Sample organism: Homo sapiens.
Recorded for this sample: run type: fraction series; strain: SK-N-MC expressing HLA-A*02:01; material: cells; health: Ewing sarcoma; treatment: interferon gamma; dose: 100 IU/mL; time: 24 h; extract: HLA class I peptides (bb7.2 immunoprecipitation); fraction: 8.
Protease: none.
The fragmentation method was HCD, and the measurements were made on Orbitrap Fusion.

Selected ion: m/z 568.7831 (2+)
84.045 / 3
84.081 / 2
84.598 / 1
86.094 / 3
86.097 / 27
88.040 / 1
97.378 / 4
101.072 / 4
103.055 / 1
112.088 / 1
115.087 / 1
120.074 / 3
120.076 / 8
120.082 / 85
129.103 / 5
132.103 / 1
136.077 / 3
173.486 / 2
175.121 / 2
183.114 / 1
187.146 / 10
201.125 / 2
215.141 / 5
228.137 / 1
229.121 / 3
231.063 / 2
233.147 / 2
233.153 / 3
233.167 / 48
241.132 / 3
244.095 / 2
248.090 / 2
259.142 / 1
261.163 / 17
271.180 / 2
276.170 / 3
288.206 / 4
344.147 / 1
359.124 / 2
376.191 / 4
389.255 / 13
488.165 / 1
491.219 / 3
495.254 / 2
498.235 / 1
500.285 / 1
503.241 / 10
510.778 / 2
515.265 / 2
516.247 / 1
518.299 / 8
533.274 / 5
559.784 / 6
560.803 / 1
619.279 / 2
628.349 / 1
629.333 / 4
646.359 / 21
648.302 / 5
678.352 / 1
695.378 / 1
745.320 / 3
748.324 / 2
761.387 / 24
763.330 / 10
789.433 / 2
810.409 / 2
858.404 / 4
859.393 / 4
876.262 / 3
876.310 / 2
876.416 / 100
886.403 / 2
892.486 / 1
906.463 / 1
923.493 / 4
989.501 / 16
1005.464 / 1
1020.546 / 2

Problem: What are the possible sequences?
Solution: FLDDQETRL
Assignment confidence: 99%

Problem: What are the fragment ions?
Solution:
m/z 84.045: E-H2O immonium
m/z 86.097: L/I immonium
m/z 88.040: D immonium
m/z 101.072: Q immonium
m/z 112.088: R-NH3 immonium
m/z 120.082: F immonium
m/z 132.103: y1
m/z 201.125: internal-LD-CO
m/z 229.121: internal-LD
m/z 231.063: internal-DD
m/z 233.167: a2
m/z 244.095: internal-DQ
m/z 261.163: b2
m/z 271.180: y2-NH3
m/z 288.206: y2
m/z 344.147: internal-LDD
m/z 359.124: internal-DDQ
m/z 376.191: b3
m/z 389.255: y3
m/z 488.165: internal-DDQE
m/z 491.219: b4
m/z 495.254: y8^2+
m/z 500.285: y4-H2O
m/z 503.241: b8^2+
m/z 515.265: internal-QETR
m/z 518.299: y4
m/z 559.784: parent-H2O^2+
m/z 619.279: b5
m/z 628.349: y5-H2O
m/z 629.333: y5-NH3
m/z 646.359: y5
m/z 748.324: b6
m/z 761.387: y6
m/z 858.404: y7-H2O
m/z 859.393: y7-NH3
m/z 876.416: y7
m/z 989.501: y8

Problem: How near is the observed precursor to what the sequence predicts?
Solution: The expected m/z is 568.7828, making the error +0.6 ppm.